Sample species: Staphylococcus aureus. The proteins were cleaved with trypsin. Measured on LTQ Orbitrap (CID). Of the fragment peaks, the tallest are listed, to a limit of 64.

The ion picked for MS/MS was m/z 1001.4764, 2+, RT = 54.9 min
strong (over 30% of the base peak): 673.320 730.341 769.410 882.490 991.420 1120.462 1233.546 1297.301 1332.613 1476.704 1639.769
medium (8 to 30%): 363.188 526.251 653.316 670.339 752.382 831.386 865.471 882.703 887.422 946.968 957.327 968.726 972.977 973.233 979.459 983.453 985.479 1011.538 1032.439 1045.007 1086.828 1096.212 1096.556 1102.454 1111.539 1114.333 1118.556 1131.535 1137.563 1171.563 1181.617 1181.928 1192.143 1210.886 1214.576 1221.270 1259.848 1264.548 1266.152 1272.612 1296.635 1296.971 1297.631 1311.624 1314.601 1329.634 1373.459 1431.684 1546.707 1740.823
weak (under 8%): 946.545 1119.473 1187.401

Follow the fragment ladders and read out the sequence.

The 2+ precursor ion, m/z 1001.4764, has neutral mass 2000.938 Da.

The y ladder begins at 19.018 (water plus a proton) and is read from the C-terminus:
y(n) 363.188: +344.170 = a gap of unknown composition
y(n) 526.251: +163.063 = Y
y(n) 673.320: +147.069 = F
y(n) 730.341: +57.021 = G
y(n) 831.386: +101.045 = T
y(n) 991.420: +160.034 = C(+57.02)
y(n) 1120.462: +129.042 = E
y(n) 1233.546: +113.084 = L/I
y(n) 1332.613: +99.067 = V
y(n) 1431.684: +99.071 = V
y(n) 1546.707: +115.023 = D
Subtracting the last y ion from MH+: 455.24 = a gap of unknown composition

b ions read from the N-terminal end; the starting point is a proton (1.007):
b(n) 670.339: +669.332 = a gap of unknown composition
b(n) 769.410: +99.071 = V
b(n) 882.490: +113.080 = L/I
b(n) 1011.538: +129.048 = E
b(n) 1171.563: +160.025 = C(+57.02)
b(n) 1272.612: +101.049 = T
b(n) 1329.634: +57.022 = G
b(n) 1476.704: +147.070 = F
b(n) 1639.769: +163.065 = Y
b(n) 1740.823: +101.054 = T
From the end of the b ladder to the whole peptide (MH+, less water): 243.11 = possibly D + K, or G + W

Putting the steps together: <gap 455.24>DVVLEC[Carbamidomethyl]TGFYT<gap 243.11>. This is not a full sequence. I and L are not distinguished.

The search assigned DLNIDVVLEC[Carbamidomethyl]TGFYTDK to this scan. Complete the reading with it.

Gap 455.24 -> DLNI (455.238)
Gap 243.11 -> DK (243.122)
Peptide mass: 2000.940 Da (calculated).

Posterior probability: 0.99
Explained peaks: 363.188 = y3, 526.251 = y4, 653.316 = b6-NH3, 670.339 = b6, 673.320 = y5, 730.341 = y6, 752.382 = b7-NH3, 769.410 = b7, 831.386 = y7, 865.471 = b8-NH3, 882.490 = b8, 887.422 = y15^2, 991.420 = y8, 1011.538 = b9, 1102.454 = y9-H2O, 1120.462 = y9, 1171.563 = b10, 1233.546 = y10, 1272.612 = b11, 1311.624 = b12-H2O, 1314.601 = y11-H2O, 1329.634 = b12, 1332.613 = y11, 1431.684 = y12, 1476.704 = b13, 1546.707 = y13, 1639.769 = b14, 1740.823 = b15